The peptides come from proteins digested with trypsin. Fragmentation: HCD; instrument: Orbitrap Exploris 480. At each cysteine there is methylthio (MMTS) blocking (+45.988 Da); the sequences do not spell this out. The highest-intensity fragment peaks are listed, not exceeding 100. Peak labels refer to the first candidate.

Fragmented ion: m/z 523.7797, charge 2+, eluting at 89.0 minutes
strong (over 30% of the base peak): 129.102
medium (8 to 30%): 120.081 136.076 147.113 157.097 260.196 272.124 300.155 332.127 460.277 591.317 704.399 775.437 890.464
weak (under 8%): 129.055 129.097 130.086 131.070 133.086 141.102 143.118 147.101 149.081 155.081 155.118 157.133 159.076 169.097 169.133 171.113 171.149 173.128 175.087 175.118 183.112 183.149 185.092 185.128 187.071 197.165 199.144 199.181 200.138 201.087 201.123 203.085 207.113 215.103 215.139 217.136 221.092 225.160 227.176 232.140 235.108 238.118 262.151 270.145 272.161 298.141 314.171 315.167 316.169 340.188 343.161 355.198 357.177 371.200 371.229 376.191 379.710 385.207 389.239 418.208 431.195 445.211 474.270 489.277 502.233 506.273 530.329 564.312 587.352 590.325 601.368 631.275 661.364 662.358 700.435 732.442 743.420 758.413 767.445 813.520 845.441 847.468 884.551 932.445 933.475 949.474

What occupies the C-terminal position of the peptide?
K (lysine).

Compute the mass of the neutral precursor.
The calculation (m/z − 1.00728) × 2 returns 1045.545 Da.

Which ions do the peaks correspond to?
m/z 147.113: y1+ +K
m/z 260.196: y2+ +L
m/z 389.239: y3+ +E
m/z 460.277: y4+ +A
m/z 591.317: y5+ +M
m/z 704.399: y6+ +L
m/z 775.437: y7+ +A
m/z 890.464: y8+ +D
m/z 157.097: b2+ +GV
m/z 272.124: b3+ +D
m/z 343.161: b4+ +A
m/z 130.086: y1-NH3+
m/z 371.229: y3-H2O+
m/z 758.413: y7-NH3+
m/z 379.710: y7-NH3++
m/z 129.102: a2+
m/z 315.167: a4+
m/z 157.133: AL-CO internal
m/z 159.076: DA-CO internal
m/z 185.128: AL internal
m/z 187.071: DA internal
m/z 201.087: AE internal
m/z 203.085: MA internal
m/z 215.103: VD internal
m/z 300.155: DAL internal
m/z 314.171: AEL internal
m/z 316.169: ALM internal
m/z 332.127: MAE internal
m/z 431.195: DALM internal
m/z 445.211: LMAE internal

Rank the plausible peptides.
GVDALMAELK
P(correct): 99%
Competing matches: none close